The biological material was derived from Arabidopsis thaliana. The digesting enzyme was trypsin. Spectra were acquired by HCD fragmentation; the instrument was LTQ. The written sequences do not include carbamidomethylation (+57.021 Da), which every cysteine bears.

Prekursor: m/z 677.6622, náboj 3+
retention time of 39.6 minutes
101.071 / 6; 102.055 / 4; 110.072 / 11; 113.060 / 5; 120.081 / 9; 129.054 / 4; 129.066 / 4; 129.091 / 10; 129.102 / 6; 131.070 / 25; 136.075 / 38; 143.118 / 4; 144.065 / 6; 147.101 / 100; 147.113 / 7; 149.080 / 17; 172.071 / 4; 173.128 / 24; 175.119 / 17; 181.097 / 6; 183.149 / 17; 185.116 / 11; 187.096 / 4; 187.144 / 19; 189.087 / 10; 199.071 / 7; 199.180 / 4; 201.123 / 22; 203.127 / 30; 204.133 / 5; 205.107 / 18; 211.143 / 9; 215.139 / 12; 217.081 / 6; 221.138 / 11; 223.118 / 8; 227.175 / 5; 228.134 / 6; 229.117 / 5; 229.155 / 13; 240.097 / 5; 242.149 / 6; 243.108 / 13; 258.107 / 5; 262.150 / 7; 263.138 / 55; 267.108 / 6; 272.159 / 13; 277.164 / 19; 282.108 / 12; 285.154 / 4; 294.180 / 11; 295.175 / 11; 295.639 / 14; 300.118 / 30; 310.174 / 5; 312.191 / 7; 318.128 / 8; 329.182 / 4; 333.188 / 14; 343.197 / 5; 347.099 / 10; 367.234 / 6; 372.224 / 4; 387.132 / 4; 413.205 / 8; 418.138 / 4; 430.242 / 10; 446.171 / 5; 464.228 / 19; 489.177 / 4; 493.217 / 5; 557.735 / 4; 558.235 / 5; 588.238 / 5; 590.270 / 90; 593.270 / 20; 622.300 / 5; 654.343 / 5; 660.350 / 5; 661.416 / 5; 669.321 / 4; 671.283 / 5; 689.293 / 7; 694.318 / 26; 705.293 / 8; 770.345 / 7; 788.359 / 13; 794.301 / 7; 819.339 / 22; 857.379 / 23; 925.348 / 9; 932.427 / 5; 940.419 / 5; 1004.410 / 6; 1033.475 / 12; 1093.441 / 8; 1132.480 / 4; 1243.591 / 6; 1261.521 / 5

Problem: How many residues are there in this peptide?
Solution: 19 amino acid residues.

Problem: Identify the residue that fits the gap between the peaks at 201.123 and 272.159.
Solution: The interval measures 71.036 and matches alanine (A), residue mass 71.037.

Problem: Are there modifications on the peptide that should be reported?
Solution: The answer is no.

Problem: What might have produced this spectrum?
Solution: SLAACADVPITINDPGCTR (0.99)

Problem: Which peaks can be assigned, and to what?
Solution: y1 (175.12) | y4 (493.22) | y5 (590.27) | y5(2+) (295.64) | y6 (705.29) | y7 (819.34) | y8 (932.43) | y9 (1033.48) | y11(2+) (622.30) | b2 (201.12) | b3 (272.16) | b4 (343.20) | b7 (689.29) | b8 (788.36) | b7-18 (671.28) | b8-18 (770.35) | a2 (173.13) | int. PIT-18 (294.18) | int. PIT (312.19) | int. TIN (329.18) | int. CAD (347.10) | int. ACAD (418.14) | int. CADV (446.17) | int. PITIND (654.34)

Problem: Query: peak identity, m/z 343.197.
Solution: m/z 343.197 is assigned as b4, that is, the first 4 residues (SLAA), charge 1+.